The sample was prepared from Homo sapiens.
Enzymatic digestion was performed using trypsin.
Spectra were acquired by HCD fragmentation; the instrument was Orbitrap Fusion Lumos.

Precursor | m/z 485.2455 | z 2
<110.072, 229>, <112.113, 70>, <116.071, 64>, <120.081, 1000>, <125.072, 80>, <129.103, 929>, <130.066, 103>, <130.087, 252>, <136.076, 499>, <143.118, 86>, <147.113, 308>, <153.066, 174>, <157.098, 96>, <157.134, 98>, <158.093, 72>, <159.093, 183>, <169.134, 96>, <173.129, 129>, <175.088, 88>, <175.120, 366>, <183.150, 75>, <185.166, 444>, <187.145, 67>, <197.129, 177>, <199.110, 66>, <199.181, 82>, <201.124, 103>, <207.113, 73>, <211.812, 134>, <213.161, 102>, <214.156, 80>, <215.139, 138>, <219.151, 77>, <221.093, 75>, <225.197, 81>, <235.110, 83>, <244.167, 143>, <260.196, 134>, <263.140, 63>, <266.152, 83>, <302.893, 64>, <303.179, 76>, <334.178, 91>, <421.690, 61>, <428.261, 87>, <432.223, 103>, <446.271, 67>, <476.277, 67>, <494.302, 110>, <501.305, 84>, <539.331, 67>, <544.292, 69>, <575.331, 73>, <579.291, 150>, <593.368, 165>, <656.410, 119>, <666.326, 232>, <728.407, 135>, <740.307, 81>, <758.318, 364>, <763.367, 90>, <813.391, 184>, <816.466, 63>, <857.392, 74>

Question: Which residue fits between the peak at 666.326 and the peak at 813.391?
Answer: A residue mass of 147.068, that of phenylalanine (F), matches the observed gap of 147.065.

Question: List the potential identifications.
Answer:
  GVFSFEAGR, probability 99%

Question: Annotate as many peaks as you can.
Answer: imm. F at 120.081, a2 at 129.103, b2 at 157.098, y1-NH3 at 158.093, y1 at 175.120, y3 at 303.179, internal VFS at 334.178, y4 at 432.223, y5 at 579.291, y6 at 666.326, y7 at 813.391